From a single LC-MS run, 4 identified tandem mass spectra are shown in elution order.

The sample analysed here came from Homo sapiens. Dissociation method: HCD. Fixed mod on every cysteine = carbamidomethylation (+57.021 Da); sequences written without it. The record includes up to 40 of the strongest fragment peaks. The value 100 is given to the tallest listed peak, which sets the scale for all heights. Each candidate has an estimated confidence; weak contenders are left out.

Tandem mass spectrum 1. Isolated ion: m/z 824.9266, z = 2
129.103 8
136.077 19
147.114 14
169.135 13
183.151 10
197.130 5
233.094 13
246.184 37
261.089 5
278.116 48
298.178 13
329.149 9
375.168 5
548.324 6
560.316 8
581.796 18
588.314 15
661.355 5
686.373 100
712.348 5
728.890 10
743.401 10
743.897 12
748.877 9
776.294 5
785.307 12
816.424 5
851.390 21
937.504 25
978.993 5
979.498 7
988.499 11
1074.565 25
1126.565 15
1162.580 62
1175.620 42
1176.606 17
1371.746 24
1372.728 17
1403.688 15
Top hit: YNPVTHIYTAQDVK [99%]
Modified residues: none | Chemical formula: C75H113N19O23 | Precursor error: +7.9 ppm | Cleavages seen: 10 of 13
Peak assignments:
- 147.114: y1
- 246.184: y2
- 560.316: y5
- 661.355: y6
- 937.504: y8
- 1074.565: y9
- 1175.620: y10
- 588.314: y10++
- 1371.746: y12
- 686.373: y12++
- 743.401: y13++
- 278.116: b2
- 375.168: b3
- 712.348: b6
- 988.499: b8
- 1403.688: b12
- 129.103: y1-H2O
- 261.089: b2-NH3
- 816.424: precursor-NH3++
- 169.135: internal-PV-CO
- 197.130: internal-PV
- 298.178: internal-PVT
- 548.324: internal-PVTHI
- 136.077: imm. Y
- 743.897: y13++ M+1

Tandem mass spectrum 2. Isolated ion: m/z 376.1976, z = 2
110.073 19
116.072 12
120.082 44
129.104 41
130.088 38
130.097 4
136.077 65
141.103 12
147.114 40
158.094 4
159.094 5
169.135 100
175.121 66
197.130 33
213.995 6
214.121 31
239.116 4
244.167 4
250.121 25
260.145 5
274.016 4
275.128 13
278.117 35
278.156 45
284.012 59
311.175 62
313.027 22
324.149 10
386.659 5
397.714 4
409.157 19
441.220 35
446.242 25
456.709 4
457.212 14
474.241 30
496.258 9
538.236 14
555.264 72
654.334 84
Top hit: PVNYMK [99%]
Modified residues: none | Chemical formula: C34H54N8O9S | Precursor error: +9.6 ppm | Cleavages seen: 5 of 5
Peak assignments:
- 147.114: y1
- 278.156: y2
- 441.220: y3
- 555.264: y4
- 654.334: y5
- 197.130: b2
- 311.175: b3
- 474.241: b4
- 129.104: y1-H2O
- 130.088: y1-NH3
- 260.145: y2-H2O
- 538.236: y4-NH3
- 457.212: b4-NH3
- 169.135: a2
- 446.242: a4
- 214.121: internal-VN
- 250.121: internal-NY-CO
- 278.117: internal-NY
- 409.157: internal-NYM
- 136.077: imm. Y

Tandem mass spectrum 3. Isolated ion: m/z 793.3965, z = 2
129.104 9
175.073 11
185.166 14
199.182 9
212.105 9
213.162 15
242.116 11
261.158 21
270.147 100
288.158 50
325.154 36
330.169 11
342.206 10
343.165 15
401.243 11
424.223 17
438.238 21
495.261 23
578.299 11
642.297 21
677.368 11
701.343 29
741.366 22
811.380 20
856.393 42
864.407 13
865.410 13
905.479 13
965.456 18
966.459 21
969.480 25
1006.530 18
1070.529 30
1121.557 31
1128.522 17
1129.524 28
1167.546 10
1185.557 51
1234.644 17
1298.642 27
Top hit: SSILDTLDVM[Oxidation]AYNK [99%]
Modified residues: oxidation on M10 | Chemical formula: C68H112N16O25S | Precursor error: +5.0 ppm | Cleavages seen: 11 of 13
Peak assignments:
- 261.158: y2
- 424.223: y3
- 495.261: y4
- 642.297: y5
- 741.366: y6
- 856.393: y7
- 969.480: y8
- 1070.529: y9
- 1185.557: y10
- 1298.642: y11
- 175.073: b2
- 288.158: b3
- 401.243: b4
- 129.104: y1-H2O
- 578.299: y5-CH4SO
- 677.368: y6-CH4SO
- 905.479: y8-CH4SO
- 1006.530: y9-CH4SO
- 1121.557: y10-CH4SO
- 1167.546: y10-H2O
- 1234.644: y11-CH4SO
- 270.147: b3-H2O
- 330.169: internal-LDT
- 342.206: internal-ILD

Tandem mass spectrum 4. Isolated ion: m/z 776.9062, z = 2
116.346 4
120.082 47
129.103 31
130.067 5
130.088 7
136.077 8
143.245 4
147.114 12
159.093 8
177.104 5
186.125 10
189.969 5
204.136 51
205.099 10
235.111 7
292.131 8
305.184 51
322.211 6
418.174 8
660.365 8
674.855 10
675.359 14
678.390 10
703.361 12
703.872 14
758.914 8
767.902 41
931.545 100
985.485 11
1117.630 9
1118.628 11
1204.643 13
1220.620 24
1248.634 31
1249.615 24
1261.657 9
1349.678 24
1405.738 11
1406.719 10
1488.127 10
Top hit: FGSGSWPRPYLTGK [99%]
Modified residues: none | Chemical formula: C73H105N19O19 | Precursor error: +9.3 ppm | Cleavages seen: 10 of 13
Peak assignments:
- 147.114: y1
- 204.136: y2
- 305.184: y3
- 678.390: y6
- 931.545: y8
- 1117.630: y9
- 1204.643: y10
- 674.855: y12++
- 1405.738: y13
- 703.361: y13++
- 205.099: b2
- 292.131: b3
- 1248.634: b11
- 1349.678: b12
- 129.103: y1-H2O
- 130.088: y1-NH3
- 186.125: y2-H2O
- 418.174: b5-H2O
- 177.104: a2
- 767.902: precursor-H2O++
- 120.082: imm. F
- 136.077: imm. Y
- 159.093: imm. W
- 675.359: y12++ M+1
- 1118.628: y9 M+1